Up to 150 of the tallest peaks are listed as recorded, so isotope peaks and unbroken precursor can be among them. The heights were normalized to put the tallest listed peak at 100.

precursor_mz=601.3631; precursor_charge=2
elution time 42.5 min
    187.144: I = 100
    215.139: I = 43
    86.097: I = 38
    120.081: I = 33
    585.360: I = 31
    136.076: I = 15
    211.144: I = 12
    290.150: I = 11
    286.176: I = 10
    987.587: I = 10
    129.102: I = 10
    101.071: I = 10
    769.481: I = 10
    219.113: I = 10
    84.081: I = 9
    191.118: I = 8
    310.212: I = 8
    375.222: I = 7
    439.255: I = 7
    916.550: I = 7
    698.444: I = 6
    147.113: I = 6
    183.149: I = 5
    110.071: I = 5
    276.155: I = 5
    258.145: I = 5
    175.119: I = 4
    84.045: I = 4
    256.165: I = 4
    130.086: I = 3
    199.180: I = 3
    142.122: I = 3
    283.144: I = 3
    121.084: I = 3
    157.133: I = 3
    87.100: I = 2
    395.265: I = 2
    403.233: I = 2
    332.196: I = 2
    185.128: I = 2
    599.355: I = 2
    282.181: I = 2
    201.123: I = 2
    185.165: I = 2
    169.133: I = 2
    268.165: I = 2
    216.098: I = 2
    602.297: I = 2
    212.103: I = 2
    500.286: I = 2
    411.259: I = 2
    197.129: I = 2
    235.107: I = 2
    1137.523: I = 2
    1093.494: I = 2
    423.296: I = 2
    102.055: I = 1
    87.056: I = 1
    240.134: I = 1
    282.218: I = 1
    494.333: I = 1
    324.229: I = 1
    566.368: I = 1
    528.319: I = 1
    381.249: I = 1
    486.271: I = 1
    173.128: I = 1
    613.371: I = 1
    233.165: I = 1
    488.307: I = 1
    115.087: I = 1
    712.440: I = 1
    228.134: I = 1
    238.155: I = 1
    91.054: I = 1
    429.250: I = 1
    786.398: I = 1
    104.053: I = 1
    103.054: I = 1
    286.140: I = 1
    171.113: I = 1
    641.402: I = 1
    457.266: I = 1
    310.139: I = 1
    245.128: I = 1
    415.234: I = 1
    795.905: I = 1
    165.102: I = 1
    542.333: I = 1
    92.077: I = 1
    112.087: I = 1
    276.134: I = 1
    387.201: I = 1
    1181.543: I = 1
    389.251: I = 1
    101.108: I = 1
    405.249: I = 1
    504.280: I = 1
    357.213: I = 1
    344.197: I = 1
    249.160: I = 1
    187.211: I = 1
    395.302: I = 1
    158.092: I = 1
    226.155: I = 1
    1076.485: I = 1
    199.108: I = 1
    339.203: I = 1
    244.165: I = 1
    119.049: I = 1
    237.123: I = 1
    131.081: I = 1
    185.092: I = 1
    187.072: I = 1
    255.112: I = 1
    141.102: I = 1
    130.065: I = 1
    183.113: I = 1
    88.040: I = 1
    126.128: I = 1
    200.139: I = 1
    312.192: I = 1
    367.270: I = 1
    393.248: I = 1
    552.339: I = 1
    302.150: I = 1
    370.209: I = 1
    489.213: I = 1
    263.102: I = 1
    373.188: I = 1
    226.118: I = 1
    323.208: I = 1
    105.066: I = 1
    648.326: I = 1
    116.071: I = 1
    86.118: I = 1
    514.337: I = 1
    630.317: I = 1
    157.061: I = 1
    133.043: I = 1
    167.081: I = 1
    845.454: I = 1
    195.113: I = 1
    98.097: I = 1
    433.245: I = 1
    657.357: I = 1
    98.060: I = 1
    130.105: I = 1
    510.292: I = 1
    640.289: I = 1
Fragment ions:
y1	147.113
y2	276.155
y3	375.222
y4	488.307
y5	585.360
y6	698.444
y7	769.481
y8	916.550
y9	987.587
b2	215.139
b3	286.176
b4	433.245
b5	504.280
y1-H2O	129.102
y1-NH3	130.086
y2-H2O	258.145
y3-H2O	357.213
b2-H2O	197.129
b3-H2O	268.165
b4-H2O	415.234
b5-H2O	486.271
b6-H2O	599.355
a2	187.144
a4	405.249
LA-CO internal	157.133
LP-CO internal	183.149
LA internal	185.128
AF-CO internal	191.118
LP internal	211.144
AF internal	219.113
ALP internal	282.181
AFA internal	290.150
PLV internal	310.212
LPL internal	324.229
LAF internal	332.196
ALPL internal	395.265
LAFA internal	403.233
LPLV internal	423.296
FALP internal	429.250
PLVE internal	439.255
imm. E-H2O	84.045
imm. K-NH3	84.081
imm. L/I	86.097
imm. K	101.108
imm. E	102.055
imm. F	120.081
imm. L/I isotope	87.100
imm. F isotope	121.084
y1-H2O isotope	130.105
Proposed sequence: TLAFALPLVEK, 0.99
Calculated mass: 1200.7118 Da
Mass error: -0.1 ppm
Intensity explained: 77%
From protein: RNA helicase (PF3D7_0504400, Q8I457)
Protein positions: 194-204
Observed mass: 1200.712 Da

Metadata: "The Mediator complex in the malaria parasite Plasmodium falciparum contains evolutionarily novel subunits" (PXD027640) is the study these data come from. The sample was sourced from Plasmodium falciparum 3D7. The sample: strain: 3D7; genotype: PfMed31 HA-tagged; treatment: bait: PfMed31-HA. Digestion enzyme: trypsin. Acquisition instrument: Q Exactive.